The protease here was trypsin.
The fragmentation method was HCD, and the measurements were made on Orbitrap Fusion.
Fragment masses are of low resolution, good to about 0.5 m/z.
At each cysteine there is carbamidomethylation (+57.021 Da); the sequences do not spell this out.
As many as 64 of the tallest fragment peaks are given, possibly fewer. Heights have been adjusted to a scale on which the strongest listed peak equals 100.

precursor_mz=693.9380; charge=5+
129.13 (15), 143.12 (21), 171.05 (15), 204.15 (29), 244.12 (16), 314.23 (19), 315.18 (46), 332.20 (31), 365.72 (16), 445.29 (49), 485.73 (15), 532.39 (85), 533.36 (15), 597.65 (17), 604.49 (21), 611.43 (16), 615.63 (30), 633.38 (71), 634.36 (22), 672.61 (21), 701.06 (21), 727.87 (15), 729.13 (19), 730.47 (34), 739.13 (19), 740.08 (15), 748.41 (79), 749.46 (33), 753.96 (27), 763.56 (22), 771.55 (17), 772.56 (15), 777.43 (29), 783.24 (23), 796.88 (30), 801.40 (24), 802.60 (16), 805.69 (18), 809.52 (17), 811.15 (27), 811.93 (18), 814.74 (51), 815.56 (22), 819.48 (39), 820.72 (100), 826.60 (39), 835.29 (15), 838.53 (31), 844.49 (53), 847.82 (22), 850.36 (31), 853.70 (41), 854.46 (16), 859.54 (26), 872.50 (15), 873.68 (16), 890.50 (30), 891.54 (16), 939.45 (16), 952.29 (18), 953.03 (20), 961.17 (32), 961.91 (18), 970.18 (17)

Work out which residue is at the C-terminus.
Lysine, written K.

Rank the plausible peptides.
1. ETMTFHHDKHHAAYTNKLNEAVAADTSLQGK, secure, 99%

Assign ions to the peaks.
y1-H2O 129.13
y2 204.15
y3-H2O 314.23
y3-NH3 315.18
y3 332.20
y4 445.29
y5 532.39
y5 M+1 533.36
y6 633.38
y6 M+1 634.36
y7 748.41
y7 M+1 749.46
y8-H2O 801.40
y8 819.48
b21(3+) 826.60
y9-H2O 872.50
y9 890.50
y9 M+1 891.54
b16(2+) or y18(2+) 961.91

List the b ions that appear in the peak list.
b21.